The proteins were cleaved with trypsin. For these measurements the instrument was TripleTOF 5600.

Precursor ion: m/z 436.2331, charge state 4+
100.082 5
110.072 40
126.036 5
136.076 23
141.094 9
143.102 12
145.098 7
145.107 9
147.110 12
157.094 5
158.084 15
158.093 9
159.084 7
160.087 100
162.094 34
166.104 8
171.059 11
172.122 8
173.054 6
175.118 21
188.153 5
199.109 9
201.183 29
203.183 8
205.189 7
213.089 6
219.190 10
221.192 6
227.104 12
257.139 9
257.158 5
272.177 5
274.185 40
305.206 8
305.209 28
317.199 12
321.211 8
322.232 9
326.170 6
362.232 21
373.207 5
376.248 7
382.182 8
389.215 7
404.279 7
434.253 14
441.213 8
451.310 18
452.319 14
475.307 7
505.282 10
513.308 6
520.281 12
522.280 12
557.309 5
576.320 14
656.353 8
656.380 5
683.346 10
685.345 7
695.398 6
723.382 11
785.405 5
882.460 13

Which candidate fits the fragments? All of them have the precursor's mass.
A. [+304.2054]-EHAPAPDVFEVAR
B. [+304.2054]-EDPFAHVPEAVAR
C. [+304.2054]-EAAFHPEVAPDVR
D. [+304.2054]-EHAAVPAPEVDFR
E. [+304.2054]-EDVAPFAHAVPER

Answer: C
Matched b and y ions stand at 2 for A, 2 for B, 10 for C, 2 for D and 2 for E.

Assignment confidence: 99%
Fragment annotation:
immonium H 110.072
y2+ 274.185
tag ion 305.209
y1+ 175.118
b1+ 434.253
b3+ 576.320
y8+ 882.460
b4+ 723.382
b2+ 505.282
y1-NH3+ 158.093
FHP internal 382.182
y3+ 389.215
PEV internal 326.170
a4+ 695.398
y6+ 656.380
y2-NH3+ 257.158
y5+ 557.309
y7+ 785.405